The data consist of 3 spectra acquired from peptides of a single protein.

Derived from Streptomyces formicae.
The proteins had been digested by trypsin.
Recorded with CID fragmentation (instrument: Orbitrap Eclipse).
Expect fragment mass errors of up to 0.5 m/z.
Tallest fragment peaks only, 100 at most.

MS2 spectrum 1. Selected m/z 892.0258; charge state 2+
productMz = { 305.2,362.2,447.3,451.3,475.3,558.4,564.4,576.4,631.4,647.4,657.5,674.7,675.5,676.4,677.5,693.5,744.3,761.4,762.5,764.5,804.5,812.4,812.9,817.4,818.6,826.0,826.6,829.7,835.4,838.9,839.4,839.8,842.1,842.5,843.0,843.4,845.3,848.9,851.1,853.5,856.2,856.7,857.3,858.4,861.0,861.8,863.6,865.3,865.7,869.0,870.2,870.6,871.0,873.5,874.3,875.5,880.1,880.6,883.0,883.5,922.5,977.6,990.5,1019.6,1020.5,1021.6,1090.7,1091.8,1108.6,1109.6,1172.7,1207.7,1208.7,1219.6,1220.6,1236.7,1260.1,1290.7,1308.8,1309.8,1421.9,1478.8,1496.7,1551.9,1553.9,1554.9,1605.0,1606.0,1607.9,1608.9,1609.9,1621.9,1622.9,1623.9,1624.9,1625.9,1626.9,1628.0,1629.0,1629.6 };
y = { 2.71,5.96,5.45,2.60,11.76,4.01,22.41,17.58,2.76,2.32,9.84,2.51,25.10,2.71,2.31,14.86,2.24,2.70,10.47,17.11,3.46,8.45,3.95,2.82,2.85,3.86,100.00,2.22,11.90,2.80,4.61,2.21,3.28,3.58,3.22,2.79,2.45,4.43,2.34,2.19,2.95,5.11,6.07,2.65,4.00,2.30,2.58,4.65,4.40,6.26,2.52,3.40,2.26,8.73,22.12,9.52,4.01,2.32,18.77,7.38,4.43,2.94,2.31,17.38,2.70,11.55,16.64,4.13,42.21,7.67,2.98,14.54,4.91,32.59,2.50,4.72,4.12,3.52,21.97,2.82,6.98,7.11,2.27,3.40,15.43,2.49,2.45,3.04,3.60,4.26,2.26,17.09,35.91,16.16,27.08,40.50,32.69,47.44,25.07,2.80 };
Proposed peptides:
#1 (tmtpro)-GLTVSEQAEK(tmtpro)L [firm]
Matched peaks:
564.4,y2
693.5,y3
764.5,y4
1021.6,y6
1108.6,y7
1207.7,y8
1308.8,y9
1421.9,y10
362.2,b1
475.3,b2
576.4,b3
675.5,b4
762.5,b5
1019.6,b7
1090.7,b8
1219.6,b9
826.6,b10++
1290.7,y9-H2O
558.4,b3-H2O
657.5,b4-H2O
873.5,b6-H2O
647.4,a4
863.6,a6
883.0,parent-H2O++
1020.5,b7 isotope
1091.8,b8 isotope
1109.6,y7 isotope
1208.7,y8 isotope
1220.6,b9 isotope
1309.8,y9 isotope

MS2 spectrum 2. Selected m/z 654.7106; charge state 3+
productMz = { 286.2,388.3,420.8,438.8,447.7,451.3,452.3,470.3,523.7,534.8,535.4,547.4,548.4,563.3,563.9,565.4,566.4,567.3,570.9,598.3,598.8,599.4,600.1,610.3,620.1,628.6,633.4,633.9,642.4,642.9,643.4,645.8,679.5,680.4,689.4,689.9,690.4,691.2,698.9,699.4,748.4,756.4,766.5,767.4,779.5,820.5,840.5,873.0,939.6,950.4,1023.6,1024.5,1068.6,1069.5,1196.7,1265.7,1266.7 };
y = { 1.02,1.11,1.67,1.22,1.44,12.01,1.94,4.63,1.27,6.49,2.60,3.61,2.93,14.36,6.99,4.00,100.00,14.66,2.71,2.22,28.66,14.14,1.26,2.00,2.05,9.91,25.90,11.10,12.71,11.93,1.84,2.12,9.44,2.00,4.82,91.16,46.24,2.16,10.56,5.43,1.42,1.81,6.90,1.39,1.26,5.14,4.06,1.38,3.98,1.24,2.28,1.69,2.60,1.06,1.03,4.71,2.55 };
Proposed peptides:
#1 (tmtpro)-FFLQVEGASIDK(tmtpro) [firm]
Matched peaks:
451.3,y1
566.4,y2
679.5,y3
766.5,y4
1023.6,y7
599.4,b2
840.5,b4
939.6,b5
470.3,b5++
1068.6,b6
534.8,b6++
563.3,b7++
1196.7,b8
598.8,b8++
642.4,b9++
698.9,b10++
820.5,y5-NH3
1265.7,b9-H2O
633.4,b9-H2O++
689.9,b10-H2O++
567.3,y2 isotope
680.4,y3 isotope
767.4,y4 isotope
1024.5,y7 isotope
1069.5,b6 isotope

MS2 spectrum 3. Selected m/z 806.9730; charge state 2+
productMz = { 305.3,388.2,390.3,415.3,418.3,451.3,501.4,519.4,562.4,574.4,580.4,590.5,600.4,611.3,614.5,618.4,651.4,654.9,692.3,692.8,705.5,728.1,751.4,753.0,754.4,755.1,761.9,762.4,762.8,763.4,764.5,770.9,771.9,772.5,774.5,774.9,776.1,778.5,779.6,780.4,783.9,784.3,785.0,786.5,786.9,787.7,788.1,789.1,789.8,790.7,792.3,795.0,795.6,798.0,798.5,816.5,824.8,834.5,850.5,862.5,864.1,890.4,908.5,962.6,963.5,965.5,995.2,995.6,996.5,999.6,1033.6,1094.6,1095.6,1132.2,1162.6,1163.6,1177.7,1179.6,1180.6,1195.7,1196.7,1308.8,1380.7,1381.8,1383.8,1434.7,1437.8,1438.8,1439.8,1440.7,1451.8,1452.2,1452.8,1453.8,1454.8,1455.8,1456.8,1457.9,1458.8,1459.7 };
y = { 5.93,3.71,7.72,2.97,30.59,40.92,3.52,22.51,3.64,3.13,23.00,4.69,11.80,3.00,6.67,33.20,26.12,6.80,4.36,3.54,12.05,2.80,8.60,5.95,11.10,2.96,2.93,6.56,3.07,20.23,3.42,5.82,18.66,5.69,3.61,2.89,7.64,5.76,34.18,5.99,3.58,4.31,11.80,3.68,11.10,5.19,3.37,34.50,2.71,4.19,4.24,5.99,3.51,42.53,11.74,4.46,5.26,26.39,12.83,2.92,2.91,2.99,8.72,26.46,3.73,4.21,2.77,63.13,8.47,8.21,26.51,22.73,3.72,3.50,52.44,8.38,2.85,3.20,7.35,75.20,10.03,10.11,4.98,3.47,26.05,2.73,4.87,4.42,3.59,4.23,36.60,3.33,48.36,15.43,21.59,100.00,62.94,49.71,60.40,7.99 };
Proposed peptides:
#1 (tmtpro)-LTVSEQAEK(tmtpro) [firm]
Matched peaks:
451.3,y1
580.4,y2
651.4,y3
779.6,y4
908.5,y5
995.6,y6
1094.6,y7
1195.7,y8
418.3,b1
519.4,b2
618.4,b3
705.5,b4
834.5,b5
962.6,b6
1033.6,b7
1162.6,b8
562.4,y2-H2O
762.4,y4-NH3
1177.7,y8-H2O
501.4,b2-H2O
600.4,b3-H2O
816.5,b5-H2O
590.5,a3
798.0,parent-H2O++
780.4,y4 isotope
963.5,b6 isotope
996.5,y6 isotope
1095.6,y7 isotope
1163.6,b8 isotope
1196.7,y8 isotope

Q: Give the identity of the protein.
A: Alkaline phosphatase (KY5_4199c, A0A291QCJ4).

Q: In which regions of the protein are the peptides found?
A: GLTVSEQAEKL (229-239), LTVSEQAEK (230-238), FFLQVEGASIDK (328-339).

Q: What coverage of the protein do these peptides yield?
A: Of 461 residues, they cover 23 (5%).